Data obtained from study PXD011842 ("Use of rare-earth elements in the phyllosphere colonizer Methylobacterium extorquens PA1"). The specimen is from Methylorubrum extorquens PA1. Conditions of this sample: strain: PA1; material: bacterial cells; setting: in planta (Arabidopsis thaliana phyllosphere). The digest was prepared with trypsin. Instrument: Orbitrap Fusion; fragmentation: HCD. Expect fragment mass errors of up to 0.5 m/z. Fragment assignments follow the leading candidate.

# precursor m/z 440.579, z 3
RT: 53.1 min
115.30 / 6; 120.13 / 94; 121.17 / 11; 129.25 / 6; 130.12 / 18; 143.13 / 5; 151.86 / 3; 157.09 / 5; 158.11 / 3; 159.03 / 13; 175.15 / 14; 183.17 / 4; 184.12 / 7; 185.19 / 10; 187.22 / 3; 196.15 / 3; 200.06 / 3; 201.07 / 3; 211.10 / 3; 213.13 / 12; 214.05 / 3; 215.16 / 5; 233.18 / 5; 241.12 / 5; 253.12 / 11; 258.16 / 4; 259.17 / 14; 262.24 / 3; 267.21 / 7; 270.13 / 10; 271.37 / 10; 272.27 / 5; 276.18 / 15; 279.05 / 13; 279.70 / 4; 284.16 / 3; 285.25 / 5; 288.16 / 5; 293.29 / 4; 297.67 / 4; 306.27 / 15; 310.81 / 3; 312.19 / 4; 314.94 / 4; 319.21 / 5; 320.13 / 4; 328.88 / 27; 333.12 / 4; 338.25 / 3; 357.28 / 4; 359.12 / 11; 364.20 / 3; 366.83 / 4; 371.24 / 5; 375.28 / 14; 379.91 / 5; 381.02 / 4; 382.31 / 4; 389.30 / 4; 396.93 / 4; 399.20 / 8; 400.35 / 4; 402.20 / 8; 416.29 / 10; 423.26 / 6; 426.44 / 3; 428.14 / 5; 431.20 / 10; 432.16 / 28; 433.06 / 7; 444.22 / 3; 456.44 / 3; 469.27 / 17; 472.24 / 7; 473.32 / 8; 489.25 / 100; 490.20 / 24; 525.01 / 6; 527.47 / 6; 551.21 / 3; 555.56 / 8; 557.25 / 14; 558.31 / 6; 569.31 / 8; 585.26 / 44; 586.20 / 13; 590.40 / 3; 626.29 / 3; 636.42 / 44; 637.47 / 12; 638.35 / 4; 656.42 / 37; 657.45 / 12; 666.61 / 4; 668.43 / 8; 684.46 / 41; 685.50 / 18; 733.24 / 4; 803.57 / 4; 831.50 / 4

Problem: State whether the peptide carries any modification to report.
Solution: No reportable modification.

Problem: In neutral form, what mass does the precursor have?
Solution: Using (m/z − 1.00728) × 3, the mass is 1318.715 Da.

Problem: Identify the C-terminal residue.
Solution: Arginine, written R.

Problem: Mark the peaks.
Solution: 175.15 y1 | 276.18 y2 | 375.28 y3 | 432.16 y4 | 489.25 y5 | 636.42 y6 | 270.13 b2 | 399.20 b3 | 585.26 b4 | 684.46 b5 | 831.50 b6 | 416.29 b6^2 | 473.32 b8^2 | 259.17 y2-17 | 253.12 b2-17 | 120.13 F immonium | 159.03 W immonium | 433.06 y4+i | 490.20 y5+i | 586.20 b4+i | 637.47 y6+i | 685.50 b5+i

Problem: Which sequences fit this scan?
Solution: {"LREWVFGGVTR": "firm"}